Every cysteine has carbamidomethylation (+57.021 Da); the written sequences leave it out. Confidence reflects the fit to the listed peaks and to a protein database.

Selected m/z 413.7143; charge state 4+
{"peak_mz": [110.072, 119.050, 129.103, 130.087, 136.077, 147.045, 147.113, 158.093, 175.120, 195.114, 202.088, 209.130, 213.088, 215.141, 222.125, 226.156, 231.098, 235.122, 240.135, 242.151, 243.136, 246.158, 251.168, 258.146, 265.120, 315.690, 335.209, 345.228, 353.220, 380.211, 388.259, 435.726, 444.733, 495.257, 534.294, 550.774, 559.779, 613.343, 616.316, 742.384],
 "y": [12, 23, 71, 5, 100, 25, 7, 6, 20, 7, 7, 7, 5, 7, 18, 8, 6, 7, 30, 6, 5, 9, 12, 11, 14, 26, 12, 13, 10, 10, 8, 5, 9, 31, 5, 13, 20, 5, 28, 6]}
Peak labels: 136.08: Y immonium; 158.09: y1-NH3+; 175.12: y1+; 213.09: internal ET-H2O; 215.14: internal LE-CO; 231.10: internal ET; 240.14: internal EK-H2O; 243.14: internal LE; 246.16: y2+; 251.17: y4++; 258.15: internal EK; 265.12: a2+; 315.69: y5++; 345.23: y3+; 380.21: y6++; 435.73: y7-H2O++; 444.73: y7++; 495.26: y8++; 534.29: b4+; 550.77: y9-H2O++; 559.78: y9++; 613.34: y5-NH3+; 616.32: y10++; 742.38: y6-NH3+
Interpretation: YEKLETEEERVAR, probability 0.99
PTMs: none; Chemical formula: C70H114N20O26; Share of listed intensity explained: 63%; Protein's organism: Homo sapiens; Measured neutral mass: 1650.828 Da

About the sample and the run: Sample: Homo sapiens. Proteolysis: trypsin. The technique used to fragment the peptides was HCD.